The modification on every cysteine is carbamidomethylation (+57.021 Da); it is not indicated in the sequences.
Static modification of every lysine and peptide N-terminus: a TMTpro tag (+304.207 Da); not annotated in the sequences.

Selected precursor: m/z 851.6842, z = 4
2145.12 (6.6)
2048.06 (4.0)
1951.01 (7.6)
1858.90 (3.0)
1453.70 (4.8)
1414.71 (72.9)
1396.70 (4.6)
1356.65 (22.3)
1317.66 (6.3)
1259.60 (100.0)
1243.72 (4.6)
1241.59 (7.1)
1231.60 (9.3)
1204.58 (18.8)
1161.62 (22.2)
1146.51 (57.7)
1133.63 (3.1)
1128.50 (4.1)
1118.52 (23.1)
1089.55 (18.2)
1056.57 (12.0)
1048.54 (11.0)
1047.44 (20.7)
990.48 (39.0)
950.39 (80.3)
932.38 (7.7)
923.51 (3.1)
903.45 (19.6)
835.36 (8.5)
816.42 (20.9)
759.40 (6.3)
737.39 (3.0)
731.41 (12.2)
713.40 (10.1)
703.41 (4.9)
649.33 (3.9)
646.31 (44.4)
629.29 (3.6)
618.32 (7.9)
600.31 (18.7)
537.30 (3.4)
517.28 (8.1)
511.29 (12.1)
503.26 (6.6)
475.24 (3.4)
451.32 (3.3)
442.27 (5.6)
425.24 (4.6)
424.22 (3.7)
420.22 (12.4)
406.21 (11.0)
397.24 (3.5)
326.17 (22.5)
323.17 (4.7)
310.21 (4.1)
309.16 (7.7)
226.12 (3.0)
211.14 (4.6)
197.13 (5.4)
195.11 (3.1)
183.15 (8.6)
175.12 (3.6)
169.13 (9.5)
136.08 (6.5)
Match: HS(ph)PEDPVLPPPPQTLPLDVSSGLPESGTR, 99%
Modified residues: phosphorylation on S2 | Theoretical neutral mass: 3402.7033 Da | Precursor mass error: +1.3 ppm | Explained intensity: 88% | Bonds covered: 19 of 28 | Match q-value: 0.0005 | Measured neutral mass: 3402.708 Da | Order not shown by the fragments: S2-E4, P11-L15, P24-E25, S26-T28
Annotated peaks: y1 (175.12) | y4 (420.22) | y6 (646.31) | y7 (759.40) | y8 (816.42) | y9 (903.45) | y10 (990.48) | y11 (1089.55) | y12 (1204.58) | y13 (1317.66) | y14 (1414.71) | y19 (1951.01) | y20 (2048.06) | y21 (2145.12) | b1 (442.27) | b4 (835.36) | b5 (950.39) | b6 (1047.44) | b7 (1146.51) | b8 (1259.60) | b9 (1356.65) | b10 (1453.70) | y6-17 (629.29) | y14-18 (1396.70) | b2-98 (511.29) | b4-98 (737.39) | b5-18 (932.38) | b6-98^2 (475.24) | b7-98 (1048.54) | b7-18 (1128.50) | b8-98 (1161.62) | b8-18 (1241.59) | b14-18 (1858.90) | a7 (1118.52) | a8 (1231.60) | internal-PV-28 (169.13) | internal-LP-28 (183.15) | internal-PP (195.11) | internal-PV (197.13) | internal-LP (211.14) | internal-PQ (226.12) | internal-PVL (310.21) | internal-PPQ (323.17) | internal-PLD (326.17) | internal-PPQT (424.22) | internal-DPVL (425.24) | internal-PPPPQ (517.28) | internal-PPQTL (537.30) | internal-PPPPQT (618.32)

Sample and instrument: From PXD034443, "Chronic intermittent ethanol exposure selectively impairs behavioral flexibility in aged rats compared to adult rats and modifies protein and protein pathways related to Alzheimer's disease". This sample is of Rattus norvegicus origin. Conditions of this sample: material: hippocampus; time: aged (70 weeks old at start); extract: phosphopeptide enrichment; tmt mix: ethanol gavage and water gavage rats; fraction: 11. Digest: trypsin. Instrument for these spectra: Q Exactive HF.